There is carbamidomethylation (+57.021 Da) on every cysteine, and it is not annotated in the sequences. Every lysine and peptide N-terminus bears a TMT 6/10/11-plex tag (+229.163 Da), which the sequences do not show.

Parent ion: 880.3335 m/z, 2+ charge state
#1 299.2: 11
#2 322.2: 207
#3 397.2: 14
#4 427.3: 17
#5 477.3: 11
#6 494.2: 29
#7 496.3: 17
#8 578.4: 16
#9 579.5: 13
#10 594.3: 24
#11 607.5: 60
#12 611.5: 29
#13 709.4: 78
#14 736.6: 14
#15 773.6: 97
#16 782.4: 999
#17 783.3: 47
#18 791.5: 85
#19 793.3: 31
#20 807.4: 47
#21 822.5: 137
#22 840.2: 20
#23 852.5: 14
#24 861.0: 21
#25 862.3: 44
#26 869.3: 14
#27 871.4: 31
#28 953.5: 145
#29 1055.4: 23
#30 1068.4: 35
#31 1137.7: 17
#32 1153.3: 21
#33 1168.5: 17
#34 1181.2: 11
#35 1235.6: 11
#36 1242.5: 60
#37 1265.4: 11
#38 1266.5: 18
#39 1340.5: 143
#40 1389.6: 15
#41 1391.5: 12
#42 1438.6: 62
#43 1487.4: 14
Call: S(+79.97)QS(+79.97)DCGELGDFR (almost certain, 99%)
PTMs: phosphorylation on S1 and phosphorylation on S3 | Monoisotopic mass: 1758.6524 Da | Share of listed intensity explained: 37% | Cleavages seen: 6 of 11 | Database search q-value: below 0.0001 | From protein: CapZ-interacting protein (RCSD1, Q6JBY9) | Protein's organism: Homo sapiens | Precursor neutral mass: 1758.652 Da | Order not shown by the fragments: S1-S3, G6-E7, G9-D10, F11-R12
Annotation: 322.2 = y2, 494.2 = y4, 607.5 = y5, 793.3 = y7, 953.5 = y8, 1068.4 = y9, 807.4 = b4, 1153.3 = b7, 1266.5 = b8, 1438.6 = b10, 1265.4 = y11-H3PO4, 427.3 = b2-H3PO4, 594.3 = b3-H3PO4, 709.4 = b4-H3PO4, 869.3 = b5-H3PO4, 1055.4 = b7-H3PO4, 1168.5 = b8-H3PO4, 1340.5 = b10-H3PO4, 871.4 = prec-H2O^2+

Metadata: In terms of species, the sample is from Homo sapiens. The sample: strain: ALL-5 primary acute lymphoblastic leukemia cells; material: cells (G1 phase, elutriated); health: acute lymphoblastic leukemia; medium: Iscove's Modified Dulbecco's Medium with supplements; extract: phosphopeptide enriched (TiO2 and Fe-NTA). The sample was digested using trypsin. Note that the instrument was Orbitrap Fusion Lumos. Fragments were measured at unit resolution, so match them within 0.5 m/z.